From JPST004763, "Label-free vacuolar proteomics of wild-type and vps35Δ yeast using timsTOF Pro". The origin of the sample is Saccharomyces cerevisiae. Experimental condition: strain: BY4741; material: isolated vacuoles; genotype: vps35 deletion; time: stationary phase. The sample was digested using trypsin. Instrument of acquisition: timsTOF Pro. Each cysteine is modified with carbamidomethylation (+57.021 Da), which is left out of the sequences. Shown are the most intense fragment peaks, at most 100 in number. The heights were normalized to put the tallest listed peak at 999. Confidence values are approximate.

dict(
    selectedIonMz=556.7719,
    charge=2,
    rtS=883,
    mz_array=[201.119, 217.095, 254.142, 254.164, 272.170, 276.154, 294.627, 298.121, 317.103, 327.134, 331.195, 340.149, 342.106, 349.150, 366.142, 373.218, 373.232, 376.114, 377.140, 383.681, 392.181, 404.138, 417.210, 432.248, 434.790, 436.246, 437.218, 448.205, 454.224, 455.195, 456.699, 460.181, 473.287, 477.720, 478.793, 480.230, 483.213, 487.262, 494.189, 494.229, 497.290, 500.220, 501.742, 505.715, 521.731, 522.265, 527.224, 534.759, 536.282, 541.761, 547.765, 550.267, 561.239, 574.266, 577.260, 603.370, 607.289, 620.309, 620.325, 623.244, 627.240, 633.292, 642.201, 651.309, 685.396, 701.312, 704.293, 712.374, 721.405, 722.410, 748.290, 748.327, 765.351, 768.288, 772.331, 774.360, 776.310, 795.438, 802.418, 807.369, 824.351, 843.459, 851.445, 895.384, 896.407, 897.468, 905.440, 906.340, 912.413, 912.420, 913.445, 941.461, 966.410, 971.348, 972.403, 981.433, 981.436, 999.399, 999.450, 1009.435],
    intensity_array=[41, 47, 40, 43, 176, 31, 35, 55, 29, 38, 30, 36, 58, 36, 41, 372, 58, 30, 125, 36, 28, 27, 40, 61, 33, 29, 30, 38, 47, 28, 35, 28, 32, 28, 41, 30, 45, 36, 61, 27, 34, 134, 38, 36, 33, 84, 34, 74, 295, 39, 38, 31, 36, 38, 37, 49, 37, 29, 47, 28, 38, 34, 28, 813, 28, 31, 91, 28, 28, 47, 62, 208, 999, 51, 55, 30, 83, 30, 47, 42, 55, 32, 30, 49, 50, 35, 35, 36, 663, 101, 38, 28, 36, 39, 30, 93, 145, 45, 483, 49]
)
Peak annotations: 272.170: y2, 349.150: int(SFN), 373.218: y3, 494.189: int(NDYT), 536.282: y4, 547.765: parent-18^2+, 577.260: b5, 633.292: y5-18, 651.309: y5, 748.327: y6-17, 765.351: y6, 824.351: b7-17, 895.384: y7-17, 912.420: y7, 981.436: y8-18, 999.450: y8
Ranking:
* LSFNDYTPR, probability 0.99
Modified residues: none | Elemental formula: C50H73N13O16 | Mass error: -0.5 ppm | Bond coverage: 7 of 8 | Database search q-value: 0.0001 | Order not fixed by the main ion series: P8-R9